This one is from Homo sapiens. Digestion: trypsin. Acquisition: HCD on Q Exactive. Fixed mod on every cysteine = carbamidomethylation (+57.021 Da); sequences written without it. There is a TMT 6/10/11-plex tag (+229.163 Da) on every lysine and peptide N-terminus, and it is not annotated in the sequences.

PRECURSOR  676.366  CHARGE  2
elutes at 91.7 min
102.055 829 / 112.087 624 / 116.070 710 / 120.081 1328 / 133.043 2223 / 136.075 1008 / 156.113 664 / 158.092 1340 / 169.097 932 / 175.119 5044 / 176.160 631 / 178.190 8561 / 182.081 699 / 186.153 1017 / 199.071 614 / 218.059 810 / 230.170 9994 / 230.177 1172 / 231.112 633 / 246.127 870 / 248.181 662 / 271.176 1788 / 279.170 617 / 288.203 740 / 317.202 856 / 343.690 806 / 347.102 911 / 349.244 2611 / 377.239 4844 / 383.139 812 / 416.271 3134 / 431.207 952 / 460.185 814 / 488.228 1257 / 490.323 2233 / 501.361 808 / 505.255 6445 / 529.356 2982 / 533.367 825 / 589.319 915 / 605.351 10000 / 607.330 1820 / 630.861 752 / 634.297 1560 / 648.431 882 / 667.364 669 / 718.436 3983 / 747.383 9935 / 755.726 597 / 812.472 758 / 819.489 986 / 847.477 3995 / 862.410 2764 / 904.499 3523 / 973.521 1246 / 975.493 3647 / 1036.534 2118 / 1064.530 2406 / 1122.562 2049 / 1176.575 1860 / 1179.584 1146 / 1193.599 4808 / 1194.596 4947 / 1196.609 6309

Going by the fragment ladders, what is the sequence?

Neutral mass 1350.717 Da (precursor m/z 676.366, 2+).

Reading the y ions from the C-terminus, with water plus a proton (19.018) as the start:
y1 175.119: +156.101 = R
y2 288.203: +113.084 = L/I
y4 505.255: +217.052 = a gap that may be C(+57.02) + G (this step gives no order)
y5 634.297: +129.042 = E
y6 747.383: +113.086 = L/I
y7 862.410: +115.027 = D
y8 975.493: +113.083 = L/I
How far from the last y ion to MH+? 376.23 = F with the terminal +229.16

b series, read from the N-terminus, starting from a proton (1.007):
b1 377.239: +376.232 = F with the terminal +229.16
b2 490.323: +113.084 = L/I
b3 605.351: +115.028 = D
b4 718.436: +113.085 = L/I
b5 847.477: +129.041 = E
b6 904.499: +57.022 = G
b7 1064.530: +160.031 = C(+57.02)
Gap from the last b ion to MH+ - H2O: 269.18 = a gap that may be L/I + R (this step gives no order)

So the match is FIDLEGCIR, and its mass works out to 1350.717 Da. The steps do not tell L from I, so the letters chosen there are not shown by the ladders.

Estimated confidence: confident
Peaks accounted for: 175.119 is y1 | 288.203 is y2 | 505.255 is y4 | 634.297 is y5 | 747.383 is y6 | 862.410 is y7 | 975.493 is y8 | 377.239 is b1 | 490.323 is b2 | 605.351 is b3 | 718.436 is b4 | 847.477 is b5 | 904.499 is b6 | 1064.530 is b7 | 158.092 is y1-NH3 | 271.176 is y2-NH3 | 431.207 is y3-NH3 | 488.228 is y4-NH3 | 349.244 is a1 | 1036.534 is a7 | 667.364 is precursor-H2O 2+ | 218.059 is int. GC | 347.102 is int. EGC | 460.185 is int. LEGC | 102.055 is imm E | 112.087 is imm R-NH3 | 120.081 is imm F | 133.043 is imm C(cam) | 230.170 is whole tag